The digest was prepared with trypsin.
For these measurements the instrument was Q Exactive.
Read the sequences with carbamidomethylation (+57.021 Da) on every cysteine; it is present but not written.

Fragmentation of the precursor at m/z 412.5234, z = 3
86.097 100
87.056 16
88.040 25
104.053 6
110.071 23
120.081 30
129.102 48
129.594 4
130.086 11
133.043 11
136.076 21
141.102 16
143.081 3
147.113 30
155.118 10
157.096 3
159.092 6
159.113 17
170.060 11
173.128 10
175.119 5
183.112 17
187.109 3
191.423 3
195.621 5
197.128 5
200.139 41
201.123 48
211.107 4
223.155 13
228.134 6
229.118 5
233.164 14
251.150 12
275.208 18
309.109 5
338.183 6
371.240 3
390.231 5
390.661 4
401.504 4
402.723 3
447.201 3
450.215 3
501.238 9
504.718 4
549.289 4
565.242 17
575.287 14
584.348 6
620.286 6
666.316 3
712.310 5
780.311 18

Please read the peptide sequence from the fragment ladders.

A precursor at m/z 412.5234 with charge 3+ means a neutral mass of 1234.548 Da.

Start at 19.018 (water plus a proton) and follow the y series from the C-terminus:
y1 147.113: +128.095 = K
y2 275.208: +128.095 = K
y3 390.231: +115.023 = D
y5 620.286: +230.055 = a mass that would fit D + D
y6 780.311: +160.025 = C(+57.02)
Interval from the last y ion to the full peptide (MH+): 455.24 = an unassigned stretch

Reading, N- to C-terminus: [455.24 Da]C[230.055 Da]DKK (unresolved stretches are given as masses).

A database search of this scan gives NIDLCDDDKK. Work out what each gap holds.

455.24: NIDL, 455.238 by calculation
230.055: DD, 230.054 by calculation
The whole peptide comes to 1234.550 Da, against 1234.548 measured.

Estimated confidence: secure, 98%
Marked peaks: Imm-L/I at 86.10; a1 at 87.06; Imm-D at 88.04; y1-H2O at 129.10; y2-NH3++ at 129.59; y1-NH3 at 130.09; Imm-C(cam) at 133.04; y1 at 147.11; y3-NH3++ at 187.11; y3++ at 195.62; a2 at 200.14; b2-NH3 at 211.11; b2 at 228.13; y2 at 275.21; y3 at 390.23; y6++ at 390.66; y7++ at 447.20; y8++ at 504.72; y5 at 620.29; y6 at 780.31